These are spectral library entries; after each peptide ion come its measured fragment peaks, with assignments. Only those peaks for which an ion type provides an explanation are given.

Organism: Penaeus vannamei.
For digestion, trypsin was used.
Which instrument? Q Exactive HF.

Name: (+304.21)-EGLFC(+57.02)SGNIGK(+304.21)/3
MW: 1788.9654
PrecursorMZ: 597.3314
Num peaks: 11
133.043 216 imm. C(cam)
434.250 379 b1+
451.314 454 y1+
490.325 93 y2-H2O+
491.273 199 b2+
508.337 999 y2+
576.363 188 a3+
604.358 494 b3+
621.423 132 y3+
751.426 273 b4+
1169.554 129 b8+
Certainty: 99%

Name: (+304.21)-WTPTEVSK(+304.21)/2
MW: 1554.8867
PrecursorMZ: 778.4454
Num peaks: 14
427.220 108 PTEV internal
434.253 227 y5++
451.314 803 y1+
463.293 440 a1+
491.288 978 b1+
538.348 552 y2+
574.325 429 b2-H2O+
592.337 694 b2+
637.416 306 y3+
769.447 189 prec-H2O++
919.493 207 b5+
964.560 999 y6+
1018.560 124 b6+
1065.607 469 y7+
Certainty: 99%

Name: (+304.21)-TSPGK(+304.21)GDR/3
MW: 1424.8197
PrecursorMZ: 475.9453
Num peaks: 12
112.087 125 imm. R-NH3
158.093 110 y1-NH3+
175.119 999 y1+
406.260 129 b1+
467.274 329 y6++
469.944 307 prec-H2O+++
493.292 195 b2+
510.790 201 y7++
540.335 123 b5++
568.845 79 b6++
626.359 341 b7++
933.543 117 y6+
Certainty: 95%